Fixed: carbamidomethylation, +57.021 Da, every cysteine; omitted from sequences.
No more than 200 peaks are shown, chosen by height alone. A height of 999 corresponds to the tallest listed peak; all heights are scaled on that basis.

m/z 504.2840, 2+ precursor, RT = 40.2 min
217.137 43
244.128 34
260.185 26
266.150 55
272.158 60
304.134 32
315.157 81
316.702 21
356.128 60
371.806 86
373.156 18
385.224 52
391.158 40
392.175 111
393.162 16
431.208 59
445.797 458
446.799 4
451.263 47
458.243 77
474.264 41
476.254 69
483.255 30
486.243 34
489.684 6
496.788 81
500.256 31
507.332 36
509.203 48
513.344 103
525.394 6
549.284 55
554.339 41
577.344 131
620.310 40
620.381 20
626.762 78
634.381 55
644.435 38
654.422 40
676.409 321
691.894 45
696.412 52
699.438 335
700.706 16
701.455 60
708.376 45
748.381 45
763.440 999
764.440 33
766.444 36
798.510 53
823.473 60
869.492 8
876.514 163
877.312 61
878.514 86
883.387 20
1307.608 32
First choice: MLSVGM(+15.99)LIK
Probability correct: 99%
Chemical formula: C44H82N10O12S2
Error: -2.0 ppm
Bonds covered: 5 of 8
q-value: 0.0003
Identified fragments:
  763.440 y7
  699.438 y7-CH4SO
  676.409 y6
  876.514 y8
  577.344 y5
  513.344 y5-CH4SO
  748.381 b7
  217.137 a2
  244.128 int SVG
  764.440 y7 M+1
  304.134 int VGM(+15.99)

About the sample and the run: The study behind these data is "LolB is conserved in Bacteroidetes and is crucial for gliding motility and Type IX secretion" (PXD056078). The sample analysed here came from Flavobacterium johnsoniae. The enzyme used for digestion was trypsin. Tandem mass spectra were obtained on timsTOF Pro.